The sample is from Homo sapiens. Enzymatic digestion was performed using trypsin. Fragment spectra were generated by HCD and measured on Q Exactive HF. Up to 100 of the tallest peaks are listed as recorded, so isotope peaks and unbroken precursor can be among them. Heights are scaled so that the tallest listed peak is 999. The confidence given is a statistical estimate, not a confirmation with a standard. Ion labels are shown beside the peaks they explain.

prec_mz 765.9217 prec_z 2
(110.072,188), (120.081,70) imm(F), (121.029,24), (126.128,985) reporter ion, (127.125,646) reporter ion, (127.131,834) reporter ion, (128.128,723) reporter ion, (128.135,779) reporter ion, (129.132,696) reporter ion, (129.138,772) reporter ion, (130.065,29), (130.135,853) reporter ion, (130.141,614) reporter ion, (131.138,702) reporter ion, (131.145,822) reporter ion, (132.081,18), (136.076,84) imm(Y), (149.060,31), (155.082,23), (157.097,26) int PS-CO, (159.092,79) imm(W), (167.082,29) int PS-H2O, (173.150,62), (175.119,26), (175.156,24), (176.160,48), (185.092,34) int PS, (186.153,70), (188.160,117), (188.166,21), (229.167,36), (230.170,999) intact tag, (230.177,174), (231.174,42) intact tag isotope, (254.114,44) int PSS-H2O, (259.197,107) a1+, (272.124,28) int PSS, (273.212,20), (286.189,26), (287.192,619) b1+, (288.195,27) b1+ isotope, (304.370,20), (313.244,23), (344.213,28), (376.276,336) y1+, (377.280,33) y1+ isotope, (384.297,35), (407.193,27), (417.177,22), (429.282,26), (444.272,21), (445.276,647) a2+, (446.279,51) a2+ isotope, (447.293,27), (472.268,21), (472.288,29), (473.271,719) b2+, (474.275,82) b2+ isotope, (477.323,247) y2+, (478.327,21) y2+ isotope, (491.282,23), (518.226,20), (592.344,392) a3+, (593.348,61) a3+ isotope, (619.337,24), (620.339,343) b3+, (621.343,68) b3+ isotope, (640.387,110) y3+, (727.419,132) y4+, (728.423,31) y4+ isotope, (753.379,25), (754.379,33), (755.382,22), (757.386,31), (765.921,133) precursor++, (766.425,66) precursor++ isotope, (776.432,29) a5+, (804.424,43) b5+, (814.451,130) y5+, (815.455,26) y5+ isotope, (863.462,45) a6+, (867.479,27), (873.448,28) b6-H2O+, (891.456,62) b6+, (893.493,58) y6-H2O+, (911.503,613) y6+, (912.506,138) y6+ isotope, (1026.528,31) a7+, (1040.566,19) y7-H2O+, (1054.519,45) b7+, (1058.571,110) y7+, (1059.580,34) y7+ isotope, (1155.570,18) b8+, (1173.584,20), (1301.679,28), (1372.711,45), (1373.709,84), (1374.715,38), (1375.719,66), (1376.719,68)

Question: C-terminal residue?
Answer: That is lysine (K).

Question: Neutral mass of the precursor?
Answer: 1529.829 Da, i.e. (m/z − 1.00728) × 2.

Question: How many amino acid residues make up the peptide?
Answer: It contains 9 residues.

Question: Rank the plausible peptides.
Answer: [TMT6plex]-GWFPSSYTK[TMT6plex]
Certainty: 99%
Competing matches: none close

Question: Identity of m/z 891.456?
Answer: Peak at m/z 891.456, assigned b6+: the first 6 residues (GWFPSS), charge 1+.